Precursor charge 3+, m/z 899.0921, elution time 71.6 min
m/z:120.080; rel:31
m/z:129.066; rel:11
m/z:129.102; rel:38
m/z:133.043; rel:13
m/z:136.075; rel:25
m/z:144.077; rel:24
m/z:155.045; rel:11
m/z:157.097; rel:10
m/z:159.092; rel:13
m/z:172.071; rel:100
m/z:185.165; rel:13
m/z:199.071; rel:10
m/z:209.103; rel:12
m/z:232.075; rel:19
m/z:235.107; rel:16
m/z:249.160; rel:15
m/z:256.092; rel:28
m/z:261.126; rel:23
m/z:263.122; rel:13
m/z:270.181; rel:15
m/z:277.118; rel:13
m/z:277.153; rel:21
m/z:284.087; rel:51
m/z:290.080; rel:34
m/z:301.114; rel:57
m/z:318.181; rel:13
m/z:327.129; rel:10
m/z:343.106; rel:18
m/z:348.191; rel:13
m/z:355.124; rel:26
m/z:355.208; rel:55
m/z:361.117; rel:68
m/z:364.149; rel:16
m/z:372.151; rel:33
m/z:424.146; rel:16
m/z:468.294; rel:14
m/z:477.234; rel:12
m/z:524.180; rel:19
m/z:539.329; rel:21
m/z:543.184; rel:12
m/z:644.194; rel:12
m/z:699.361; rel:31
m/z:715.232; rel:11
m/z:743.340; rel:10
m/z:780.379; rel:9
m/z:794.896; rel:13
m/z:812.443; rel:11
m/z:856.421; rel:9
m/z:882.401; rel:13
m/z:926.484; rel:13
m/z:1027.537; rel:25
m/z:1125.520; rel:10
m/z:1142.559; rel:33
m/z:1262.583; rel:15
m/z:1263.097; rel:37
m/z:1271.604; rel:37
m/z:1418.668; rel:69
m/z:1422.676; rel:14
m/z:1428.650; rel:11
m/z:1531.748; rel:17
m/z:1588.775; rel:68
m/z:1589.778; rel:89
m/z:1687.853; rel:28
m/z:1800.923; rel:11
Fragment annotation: y3 = 355.21, y4 = 468.29, y5 = 539.33, y6 = 699.36, y7 = 812.44, y8 = 926.48, y9 = 1027.54, y10 = 1142.56, y11 = 1271.60, y12 = 1418.67, y13 = 1531.75, y14 = 1588.78, y14 2+ = 794.90, y15 = 1687.85, y16 = 1800.92, y22 2+ = 1262.58, b1 = 172.07, b2 = 301.11, b3 = 372.15, y1-H2O = 129.10, y10-NH3 = 1125.52, b2-NH3 = 284.09, b3-NH3 = 355.12, b5-NH3 = 644.19, b6-NH3 = 715.23, a1 = 144.08, int VG = 157.10, int HA = 209.10, int AC(cam) = 232.08, int AY = 235.11, int YL-CO = 249.16, int LVG = 270.18, int FE = 277.12, int YL = 277.15, int C(cam)E = 290.08, int GLF = 318.18, int EAC(cam)-H2O = 343.11, int AYL = 348.19, int EAC(cam) = 361.12, int EAY = 364.15, int EAYL = 477.23, int C(cam)EAY = 524.18, immonium F = 120.08, immonium C(cam) = 133.04, immonium Y = 136.08, y14 isotope = 1589.78
Sequence: (carb)-QEAC(cam)EAYLVGLFEDTNLC(cam)AIHAK [very strong, 99%]
Error: +4.7 ppm; Explained intensity: 83%; Species: Homo sapiens; Precursor neutral mass: 2694.254 Da; Residues whose order the peaks leave open: C4-Y7, H21-K23

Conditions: Species of origin: Homo sapiens. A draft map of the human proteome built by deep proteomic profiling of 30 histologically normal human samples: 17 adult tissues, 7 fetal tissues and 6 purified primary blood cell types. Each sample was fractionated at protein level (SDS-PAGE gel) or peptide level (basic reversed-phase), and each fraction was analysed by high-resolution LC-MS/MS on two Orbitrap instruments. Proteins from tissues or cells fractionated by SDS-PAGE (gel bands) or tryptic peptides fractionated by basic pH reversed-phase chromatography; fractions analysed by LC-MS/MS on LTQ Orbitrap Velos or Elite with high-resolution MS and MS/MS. Experimental condition: clinical group: histologically normal; time: fetal; material: testis; extract: basic reversed-phase peptide fractionation; method: basic reversed-phase fractionation, LTQ Orbitrap Elite; fraction: 11. The method of fragmentation was HCD.